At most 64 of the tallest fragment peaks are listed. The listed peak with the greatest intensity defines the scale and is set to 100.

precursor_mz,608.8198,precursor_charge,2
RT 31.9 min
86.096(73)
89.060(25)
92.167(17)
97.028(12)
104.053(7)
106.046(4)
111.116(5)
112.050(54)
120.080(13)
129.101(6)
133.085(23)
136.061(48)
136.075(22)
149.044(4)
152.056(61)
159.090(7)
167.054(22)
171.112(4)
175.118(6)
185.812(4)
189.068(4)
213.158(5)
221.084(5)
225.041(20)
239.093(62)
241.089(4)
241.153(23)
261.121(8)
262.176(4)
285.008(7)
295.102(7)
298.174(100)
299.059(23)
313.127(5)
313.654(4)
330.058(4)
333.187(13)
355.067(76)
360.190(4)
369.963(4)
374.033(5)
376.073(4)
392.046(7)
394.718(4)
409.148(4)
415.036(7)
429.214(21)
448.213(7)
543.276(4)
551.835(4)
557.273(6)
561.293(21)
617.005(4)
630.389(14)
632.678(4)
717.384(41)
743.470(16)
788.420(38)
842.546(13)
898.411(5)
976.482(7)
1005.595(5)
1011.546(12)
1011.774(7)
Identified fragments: 175.118 y1, 333.187 y3, 448.213 y4, 561.293 y5, 717.384 y7, 788.420 y8, 394.718 y8++, 976.482 y10, 241.153 b2, 298.174 b3, 429.214 b4, 557.273 b6, 213.158 a2, 86.096 imm L/I, 104.053 imm M
Likeliest peptide: [Formyl]-VIGMAGVLDSAR
Probability correct: 0.90
Lower-ranked matches: none found
Modifications: formylation on the N-terminus
Molecular formula: C51H89N15O17S
Bond coverage: 9 of 11
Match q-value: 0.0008
Protein's organism: Caulobacter vibrioides
Stretches of unproven order: V1-I2, S10-A11

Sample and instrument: Species sampled: Caulobacter vibrioides NA1000. The sample: strain: NA1000; material: cells; genotype: wild type; time: exponential phase; medium: PYE; extract: SCX fraction, IMAC phosphopeptide enrichment. The enzyme used for digestion was trypsin. The instrument was Q Exactive, and the fragmentation method was HCD.